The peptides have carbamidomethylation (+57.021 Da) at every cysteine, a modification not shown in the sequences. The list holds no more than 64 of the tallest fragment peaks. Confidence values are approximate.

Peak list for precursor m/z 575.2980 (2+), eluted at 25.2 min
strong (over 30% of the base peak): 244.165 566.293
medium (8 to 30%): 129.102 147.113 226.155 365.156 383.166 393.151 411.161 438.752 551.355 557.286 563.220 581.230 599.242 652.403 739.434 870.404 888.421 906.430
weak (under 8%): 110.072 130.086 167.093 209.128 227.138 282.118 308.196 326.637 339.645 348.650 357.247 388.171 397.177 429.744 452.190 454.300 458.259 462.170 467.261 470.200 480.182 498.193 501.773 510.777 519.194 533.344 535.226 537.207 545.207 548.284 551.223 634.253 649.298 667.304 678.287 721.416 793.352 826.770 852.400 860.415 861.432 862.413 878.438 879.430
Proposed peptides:
  ESGHSTPPLPK 0.90
Calculated mass: 1148.5826 Da; Mass error: -1.0 ppm; Observed mass: 1148.581 Da; Order not fixed by the main ion series: none
Fragment annotation: y2 at 244.165; precursor-H2O++ at 566.293; y5 at 551.355; b6-H2O at 581.230; y7 at 739.434; b9 at 906.430; b6 at 599.242; b9-H2O at 888.421; y2-H2O at 226.155; y1-H2O at 129.102; y8++ at 438.752; b4-H2O at 393.151; b4 at 411.161; y6 at 652.403; y1 at 147.113; a4 at 383.166; b5 at 498.193; b5-H2O at 480.182; y10++ at 510.777; imm H at 110.072; y9++ at 467.261; internal PPL at 308.196; a9 at 878.438; b7++ at 348.650; b8++ at 397.177; b8-H2O++ at 388.171; y4 at 454.300; y8-H2O++ at 429.744; b7-H2O at 678.287; y1-NH3 at 130.086; b7-H2O++ at 339.645; a5 at 470.200; y10-H2O++ at 501.773; internal SGH at 282.118; y3 at 357.247; y2-NH3 at 227.138; b8 at 793.352; y9-H2O++ at 458.259; y7-H2O at 721.416

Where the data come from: Sample species: Homo sapiens. Fragmented using HCD.